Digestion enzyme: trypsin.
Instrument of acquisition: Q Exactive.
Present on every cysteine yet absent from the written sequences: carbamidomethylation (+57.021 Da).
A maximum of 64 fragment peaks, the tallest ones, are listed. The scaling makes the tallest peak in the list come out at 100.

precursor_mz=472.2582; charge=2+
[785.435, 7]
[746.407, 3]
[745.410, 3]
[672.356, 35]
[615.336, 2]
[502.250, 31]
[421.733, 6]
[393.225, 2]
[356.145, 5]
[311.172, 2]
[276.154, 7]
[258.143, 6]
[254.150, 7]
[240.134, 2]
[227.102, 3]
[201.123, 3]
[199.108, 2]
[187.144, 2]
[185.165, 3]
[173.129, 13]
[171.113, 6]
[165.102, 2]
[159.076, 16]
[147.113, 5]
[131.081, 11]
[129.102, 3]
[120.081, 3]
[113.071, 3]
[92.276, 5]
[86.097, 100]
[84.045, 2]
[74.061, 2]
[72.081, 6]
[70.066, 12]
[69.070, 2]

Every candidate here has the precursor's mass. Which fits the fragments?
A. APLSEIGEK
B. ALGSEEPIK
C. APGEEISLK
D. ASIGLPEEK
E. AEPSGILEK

Choice D, ASIGLPEEK. Matched b and y fragment ions: 2 for A, 2 for B, 1 for C, 8 for D and 2 for E.

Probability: 0.99
Explained peaks:
imm(P) 70.066
imm(E-H2O) 84.045
imm(L/I) 86.097
y1-H2O+ 129.102
a2+ 131.081
y1+ 147.113
b2+ 159.076
int. IG 171.113
int. SI-CO 173.129
int. PE-CO 199.108
int. SI 201.123
int. PE 227.102
b3-H2O+ 254.150
y2-H2O+ 258.143
y2+ 276.154
b4-H2O+ 311.172
int. PEE 356.145
y7++ 393.225
y4+ 502.250
y5+ 615.336
y6+ 672.356
y7+ 785.435